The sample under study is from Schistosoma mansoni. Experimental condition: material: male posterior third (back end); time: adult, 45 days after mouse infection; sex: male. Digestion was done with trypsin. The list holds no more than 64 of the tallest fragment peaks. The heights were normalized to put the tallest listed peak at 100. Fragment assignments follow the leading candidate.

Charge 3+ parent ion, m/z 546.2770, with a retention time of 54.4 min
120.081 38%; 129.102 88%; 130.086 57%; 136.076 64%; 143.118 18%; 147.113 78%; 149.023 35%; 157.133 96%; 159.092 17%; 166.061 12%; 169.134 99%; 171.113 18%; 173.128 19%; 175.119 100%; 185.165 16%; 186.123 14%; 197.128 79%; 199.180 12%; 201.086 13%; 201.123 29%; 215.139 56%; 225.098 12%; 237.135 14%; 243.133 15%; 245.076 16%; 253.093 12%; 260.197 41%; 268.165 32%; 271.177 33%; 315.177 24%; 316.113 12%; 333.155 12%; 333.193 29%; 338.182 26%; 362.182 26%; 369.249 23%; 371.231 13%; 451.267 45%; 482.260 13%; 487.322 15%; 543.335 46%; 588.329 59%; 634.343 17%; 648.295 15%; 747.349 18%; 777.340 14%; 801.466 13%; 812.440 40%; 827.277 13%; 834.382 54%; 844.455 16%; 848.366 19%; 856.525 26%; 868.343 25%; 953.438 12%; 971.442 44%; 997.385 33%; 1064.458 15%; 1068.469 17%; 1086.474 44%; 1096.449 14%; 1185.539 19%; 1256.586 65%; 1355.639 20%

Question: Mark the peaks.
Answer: y1-H2O+ at 129.102; y1-NH3+ at 130.086; y1+ at 147.113; a2+ at 157.133; y2+ at 260.197; int PVA at 268.165; y3-H2O+ at 371.231; int PVAVD at 482.260; y6+ at 747.349; y7+ at 834.382; y8-H2O+ at 953.438; y8+ at 971.442; y9-H2O+ at 1068.469; y9+ at 1086.474; y10+ at 1185.539; y11+ at 1256.586; y12+ at 1355.639

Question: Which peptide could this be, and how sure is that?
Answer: AIPVAVDHSNEDEIK (very high)

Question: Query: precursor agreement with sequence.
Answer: Against the calculated m/z of 546.2774, the error is -0.8 ppm.

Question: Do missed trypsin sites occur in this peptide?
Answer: The peptide contains none.

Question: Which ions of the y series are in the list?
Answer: y1, y2, y6, y7, y8, y9, y10, y11 and y12.